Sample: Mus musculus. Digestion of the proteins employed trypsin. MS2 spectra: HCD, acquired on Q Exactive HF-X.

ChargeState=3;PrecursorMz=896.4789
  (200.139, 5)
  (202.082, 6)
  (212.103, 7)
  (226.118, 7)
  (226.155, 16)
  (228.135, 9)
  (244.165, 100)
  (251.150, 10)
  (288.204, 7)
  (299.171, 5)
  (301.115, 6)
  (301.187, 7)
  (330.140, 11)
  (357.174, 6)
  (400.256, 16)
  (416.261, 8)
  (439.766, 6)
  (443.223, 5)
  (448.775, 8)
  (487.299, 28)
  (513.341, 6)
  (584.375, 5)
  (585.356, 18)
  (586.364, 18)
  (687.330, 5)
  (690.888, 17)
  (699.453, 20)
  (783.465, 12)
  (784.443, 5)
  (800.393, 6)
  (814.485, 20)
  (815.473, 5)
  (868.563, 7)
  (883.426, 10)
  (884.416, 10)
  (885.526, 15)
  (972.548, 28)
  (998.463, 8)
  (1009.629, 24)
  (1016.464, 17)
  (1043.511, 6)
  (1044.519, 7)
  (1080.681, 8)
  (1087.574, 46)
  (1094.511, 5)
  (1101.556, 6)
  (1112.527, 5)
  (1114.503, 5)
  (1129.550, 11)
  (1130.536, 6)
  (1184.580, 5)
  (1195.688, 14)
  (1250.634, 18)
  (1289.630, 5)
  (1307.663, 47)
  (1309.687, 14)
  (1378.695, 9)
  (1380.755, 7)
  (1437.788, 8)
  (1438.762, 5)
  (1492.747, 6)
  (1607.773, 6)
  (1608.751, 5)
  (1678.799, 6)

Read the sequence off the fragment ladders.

Precursor at m/z 896.4789 and 3+, hence neutral mass 2686.415 Da.

y ladder, read from the C-terminal end, beginning with water plus a proton (19.018):
y2 288.204: +269.186 = maybe L/I + R; order not shown
y3 416.261: +128.057 = Q
y4 487.299: +71.038 = A
y5 586.364: +99.065 = V
y6 699.453: +113.089 = L/I
y7 814.485: +115.032 = D
y8 885.526: +71.041 = A
y9 972.548: +87.022 = S
y10 1087.574: +115.026 = D
y11 1250.634: +163.060 = Y
y12 1307.663: +57.029 = G
y13 1378.695: +71.032 = A
y14 1492.747: +114.052 = N
y15 1607.773: +115.026 = D
y16 1678.799: +71.026 = A
Final y -> MH+: 1008.62 = residues not identified by this step

The b ladder begins at 1.007 (a proton) and is read from the N-terminus:
b? 585.356: +584.349 = residues not identified by this step
b? 783.465: +198.109 = maybe P + T; order not shown
b? 1009.629: +226.164 = perhaps L/I + L/I
b? 1080.681: +71.052 = A
b? 1195.688: +115.007 = D
b? 1380.755: +185.067 = maybe A + N, or G + Q; order not shown
b? 1437.788: +57.033 = G

These steps get as far as [gap 584.349][gap 198.109][gap 226.164]ADNAGYDSADLVAQ[gap 269.186], leaving the gaps open. Any L could be I.

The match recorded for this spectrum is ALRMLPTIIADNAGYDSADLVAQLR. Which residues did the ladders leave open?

Gap 584.349 -> ALRML (584.347)
Gap 198.109 -> PT (198.100)
Gap 226.164 -> II (226.168)
Gap 269.186 -> LR (269.185)
Calculated mass 2686.411 Da; observed 2686.415 Da.

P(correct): 0.99
Identified fragments:
- y2, 288.204
- y3, 416.261
- y4, 487.299
- y5, 586.364
- y6, 699.453
- y7, 814.485
- y8, 885.526
- y9, 972.548
- y10, 1087.574
- y11, 1250.634
- y12, 1307.663
- y13, 1378.695
- y14, 1492.747
- y15, 1607.773
- y16, 1678.799
- b5, 585.356
- b7, 783.465
- b8²⁺, 448.775
- b9, 1009.629
- b10, 1080.681
- b11, 1195.688
- b13, 1380.755
- b13²⁺, 690.888
- b14, 1437.788
- y12-H2O, 1289.630
- y20-NH3²⁺, 1043.511
- b8-H2O²⁺, 439.766
- VAQ internal, 299.171
- ADN internal, 301.115